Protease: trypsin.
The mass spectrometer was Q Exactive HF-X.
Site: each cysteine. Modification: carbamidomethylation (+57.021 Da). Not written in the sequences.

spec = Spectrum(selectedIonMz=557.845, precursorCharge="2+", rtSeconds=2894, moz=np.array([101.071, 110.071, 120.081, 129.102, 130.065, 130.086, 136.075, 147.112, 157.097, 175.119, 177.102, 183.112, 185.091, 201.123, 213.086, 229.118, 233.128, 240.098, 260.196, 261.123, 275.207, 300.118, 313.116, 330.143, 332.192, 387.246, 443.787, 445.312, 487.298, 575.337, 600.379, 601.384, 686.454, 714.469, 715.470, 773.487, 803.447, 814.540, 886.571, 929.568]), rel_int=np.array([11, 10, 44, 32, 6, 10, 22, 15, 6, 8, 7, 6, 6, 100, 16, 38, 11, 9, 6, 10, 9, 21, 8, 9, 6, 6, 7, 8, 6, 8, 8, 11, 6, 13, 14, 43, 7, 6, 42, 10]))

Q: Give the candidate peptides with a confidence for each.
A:
#1 DILSQLGIKK, very high

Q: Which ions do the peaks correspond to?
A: {"imm Q": 101.071, "y1-H2O": 129.102, "y1-NH3": 130.086, "y1": 147.112, "a2": 201.123, "b2": 229.118, "y2": 275.207, "y7++": 387.246, "y8++": 443.787, "y4": 445.312, "y6": 686.454, "y7": 773.487, "y8": 886.571}